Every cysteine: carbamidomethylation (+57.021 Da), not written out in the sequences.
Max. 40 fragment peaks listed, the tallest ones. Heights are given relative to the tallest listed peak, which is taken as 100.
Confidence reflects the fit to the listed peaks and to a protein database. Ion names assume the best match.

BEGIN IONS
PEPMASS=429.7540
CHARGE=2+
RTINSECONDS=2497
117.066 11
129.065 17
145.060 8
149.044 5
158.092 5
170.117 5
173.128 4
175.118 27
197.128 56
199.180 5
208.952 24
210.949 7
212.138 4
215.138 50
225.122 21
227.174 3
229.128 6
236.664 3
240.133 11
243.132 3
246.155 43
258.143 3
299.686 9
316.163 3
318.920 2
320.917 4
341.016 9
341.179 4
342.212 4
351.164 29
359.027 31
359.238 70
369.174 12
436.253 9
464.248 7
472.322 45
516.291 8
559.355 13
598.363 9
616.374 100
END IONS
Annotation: 175.118 -> y1 +R; 246.155 -> y2 +A; 359.238 -> y3 +L; 472.322 -> y4 +L; 236.664 -> y4²⁺; 559.355 -> y5 +S; 616.374 -> y6 +G; 243.132 -> b2 +EI; 158.092 -> y1-NH3; 229.128 -> y2-NH3; 342.212 -> y3-NH3; 598.363 -> y6-H2O; 299.686 -> y6-H2O²⁺; 225.122 -> b2-H2O; 369.174 -> b4-H2O; 215.138 -> a2; 117.066 -> int(GS-CO); 145.060 -> int(GS); 199.180 -> int(LL-CO); 227.174 -> int(LL); 240.133 -> int(IGS-H2O); 258.143 -> int(IGS)
Ranked matches:
* EIGSLLAR (99%)
Molecular formula: C37H67N11O12
Theoretical neutral mass: 857.4971 Da
Mass error: -4.2 ppm
Matched intensity: 67%
Protein: WD repeat-containing protein 35 (WDR35, Q9P2L0)
Species: Homo sapiens
Observed mass: 857.493 Da
Residues the ladder does not order: E1-I2

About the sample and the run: The sample derives from Homo sapiens. The proteins underwent trypsin digestion. Fragmentation mode: HCD.